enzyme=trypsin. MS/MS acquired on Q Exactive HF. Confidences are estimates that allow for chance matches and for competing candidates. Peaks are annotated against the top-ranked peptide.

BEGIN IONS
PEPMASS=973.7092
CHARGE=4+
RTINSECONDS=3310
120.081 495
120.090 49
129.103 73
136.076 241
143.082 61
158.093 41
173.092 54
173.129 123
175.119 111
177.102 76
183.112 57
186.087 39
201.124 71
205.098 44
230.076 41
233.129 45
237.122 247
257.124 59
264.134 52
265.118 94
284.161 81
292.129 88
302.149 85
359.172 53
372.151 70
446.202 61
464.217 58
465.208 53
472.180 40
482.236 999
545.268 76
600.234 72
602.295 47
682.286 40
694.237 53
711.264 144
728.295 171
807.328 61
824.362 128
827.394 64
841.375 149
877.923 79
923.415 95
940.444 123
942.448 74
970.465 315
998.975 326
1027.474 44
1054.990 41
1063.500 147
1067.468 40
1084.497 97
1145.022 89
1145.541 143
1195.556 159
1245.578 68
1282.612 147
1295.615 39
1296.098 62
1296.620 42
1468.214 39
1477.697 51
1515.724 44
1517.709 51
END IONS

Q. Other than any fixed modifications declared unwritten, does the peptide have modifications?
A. Negative.

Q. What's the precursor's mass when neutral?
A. 3890.808 Da, i.e. (m/z − 1.00728) × 4.

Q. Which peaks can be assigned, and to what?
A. 175.119 [y1] | 482.236 [y4] | 970.465 [y8] | 1282.612 [y11] | 827.394 [y14++] | 877.923 [y15++] | 998.975 [y18++] | 1063.500 [y19++] | 1145.022 [y20++] | 1195.556 [y21++] | 1295.615 [y23++] | 143.082 [b2] | 257.124 [b3] | 372.151 [b4] | 600.234 [b7] | 728.295 [b8] | 841.375 [b9] | 940.444 [b10] | 1027.474 [b11] | 1084.497 [b12] | 158.093 [y1-NH3] | 302.149 [y3-NH3] | 464.217 [y4-H2O] | 465.208 [y4-NH3] | 1054.990 [y19-NH3++] | 1517.709 [y28-NH3++] | 711.264 [b8-NH3] | 824.362 [b9-NH3] | 923.415 [b10-NH3] | 1067.468 [b12-NH3] | 1296.620 [b26-H2O++] | 173.092 [internal AT] | 173.129 [internal TV-CO] | 177.102 [internal GF-CO] | 183.112 [internal TV-H2O] | 186.087 [internal AN] | 201.124 [internal TV] | 205.098 [internal GF] | 230.076 [internal ND] | 237.122 [internal TY-CO] | 265.118 [internal TY] | 292.129 [internal SGF] | 120.081 [immonium F] | 136.076 [immonium Y]

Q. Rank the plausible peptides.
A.
- AANDGGNQIVSGFATVTYEGGQTSQRPSQPYIDYGSR: very strong

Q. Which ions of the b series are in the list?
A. b2, b3, b4, b7, b8, b9, b10, b11 and b12.

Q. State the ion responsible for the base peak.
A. Identity of m/z 482.236: y4 - the last 4 residues (YGSR), charge 1+.

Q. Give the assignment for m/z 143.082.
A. The signal at m/z 143.082 is annotated b2: the first 2 residues (AA), charge 1+.